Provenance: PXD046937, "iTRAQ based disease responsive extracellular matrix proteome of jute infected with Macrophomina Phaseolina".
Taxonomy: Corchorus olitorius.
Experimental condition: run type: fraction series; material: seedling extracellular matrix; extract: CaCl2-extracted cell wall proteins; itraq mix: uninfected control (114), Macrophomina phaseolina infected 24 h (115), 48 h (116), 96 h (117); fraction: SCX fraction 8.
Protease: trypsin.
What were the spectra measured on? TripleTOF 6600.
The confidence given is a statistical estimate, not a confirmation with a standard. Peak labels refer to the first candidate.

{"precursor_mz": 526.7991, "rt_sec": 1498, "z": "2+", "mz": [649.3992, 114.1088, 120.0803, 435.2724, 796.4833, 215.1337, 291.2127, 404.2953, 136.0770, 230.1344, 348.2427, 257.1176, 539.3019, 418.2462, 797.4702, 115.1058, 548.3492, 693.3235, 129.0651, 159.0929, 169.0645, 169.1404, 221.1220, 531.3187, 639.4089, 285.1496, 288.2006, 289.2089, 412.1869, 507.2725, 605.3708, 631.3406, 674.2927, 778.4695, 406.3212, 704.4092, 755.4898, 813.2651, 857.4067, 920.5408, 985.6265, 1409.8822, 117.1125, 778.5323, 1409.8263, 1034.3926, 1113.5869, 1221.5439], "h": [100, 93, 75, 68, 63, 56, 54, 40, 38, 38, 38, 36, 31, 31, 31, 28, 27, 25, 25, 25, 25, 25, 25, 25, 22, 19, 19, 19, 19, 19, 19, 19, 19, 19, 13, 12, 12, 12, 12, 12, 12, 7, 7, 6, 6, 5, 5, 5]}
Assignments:
120.0803: imm F
129.0651: b2
257.1176: b3
288.2006: y2
418.2462: y3-NH3
435.2724: y3
531.3187: y4-NH3
548.3492: y4
649.3992: y5
778.4695: y6-H2O
796.4833: y6
Rank 1: AGQFTIFIR 0.99
Mass error: +2.1 ppm | Backbone bonds with an ion: 6 of 8 | Source protein: FAS1 domain-containing protein (COLO4_24917, A0A1R3I5Y7) | Location: 51-59 | Species: Corchorus olitorius